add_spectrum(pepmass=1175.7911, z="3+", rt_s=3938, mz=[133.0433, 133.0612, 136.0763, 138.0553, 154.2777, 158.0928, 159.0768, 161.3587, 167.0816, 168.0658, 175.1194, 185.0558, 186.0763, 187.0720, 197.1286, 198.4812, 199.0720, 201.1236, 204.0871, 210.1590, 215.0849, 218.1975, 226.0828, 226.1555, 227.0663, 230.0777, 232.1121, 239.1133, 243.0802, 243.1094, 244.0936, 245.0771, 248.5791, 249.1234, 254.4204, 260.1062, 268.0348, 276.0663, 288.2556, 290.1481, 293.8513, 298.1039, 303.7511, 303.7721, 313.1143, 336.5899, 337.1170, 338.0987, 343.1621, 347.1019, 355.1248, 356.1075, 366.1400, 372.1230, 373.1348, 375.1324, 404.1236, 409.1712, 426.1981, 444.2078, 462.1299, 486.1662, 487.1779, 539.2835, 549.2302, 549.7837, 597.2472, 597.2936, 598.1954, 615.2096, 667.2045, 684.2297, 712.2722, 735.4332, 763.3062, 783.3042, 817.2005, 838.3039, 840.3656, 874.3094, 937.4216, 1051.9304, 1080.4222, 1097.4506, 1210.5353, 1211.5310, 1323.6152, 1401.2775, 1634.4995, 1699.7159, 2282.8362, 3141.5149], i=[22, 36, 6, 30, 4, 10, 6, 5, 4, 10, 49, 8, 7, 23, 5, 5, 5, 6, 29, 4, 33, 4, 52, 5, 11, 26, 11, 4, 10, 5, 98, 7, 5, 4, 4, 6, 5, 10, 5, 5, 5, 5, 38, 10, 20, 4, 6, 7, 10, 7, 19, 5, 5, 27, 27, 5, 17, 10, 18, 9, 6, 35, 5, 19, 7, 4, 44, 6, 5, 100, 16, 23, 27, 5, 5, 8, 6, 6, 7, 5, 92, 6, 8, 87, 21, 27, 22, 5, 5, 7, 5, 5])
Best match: C[Pyro-carbamidomethyl]VENEC[Carbamidomethyl]VC[Carbamidomethyl]DAGFTGEDC[Carbamidomethyl]SELIC[Carbamidomethyl]PKDC[Carbamidomethyl]FDR [likely, 75%]; else another sequence or form [unlikely, 25%]
Explained peaks: 175.1194 y1 | 290.1481 y2 | 597.2472 y4 | 712.2722 y5 | 840.3656 y6 | 937.4216 y7 | 1097.4506 y8 | 549.2302 y8++ | 1210.5353 y9 | 1323.6152 y10 | 1699.7159 y13 | 243.0802 b2 | 372.1230 b3 | 486.1662 b4 | 615.2096 b5 | 874.3094 b7 | 158.0928 y1-NH3 | 1080.4222 y8-NH3 | 215.0849 a2 | 159.0768 TG internal | 187.0720 DA internal | 226.0828 EN-H2O internal | 226.1555 PK internal | 227.0663 ED-H2O internal | 232.1121 C[Carbamidomethyl]V-CO internal | 244.0936 EN internal | 245.0771 ED internal | 249.1234 FT internal | 260.1062 C[Carbamidomethyl]V internal | 276.0663 C[Carbamidomethyl]D internal | 343.1621 VEN internal | 347.1019 C[Carbamidomethyl]DA internal | 355.1248 ENE-H2O internal | 373.1348 ENE internal | 375.1324 VC[Carbamidomethyl]D internal | 404.1236 NEC[Carbamidomethyl] internal | 462.1299 GEDC[Carbamidomethyl] internal | 763.3062 PKDC[Carbamidomethyl]FD internal | 133.0433 Imm-C(cam) | 1211.5310 y9 iso1

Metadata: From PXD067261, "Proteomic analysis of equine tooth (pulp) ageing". The biological source of the sample is Equus caballus. The sample: material: dental pulp of cheek tooth; extract: guanidine hydrochloride extract. Protease: trypsin. MS instrument: Q Exactive HF.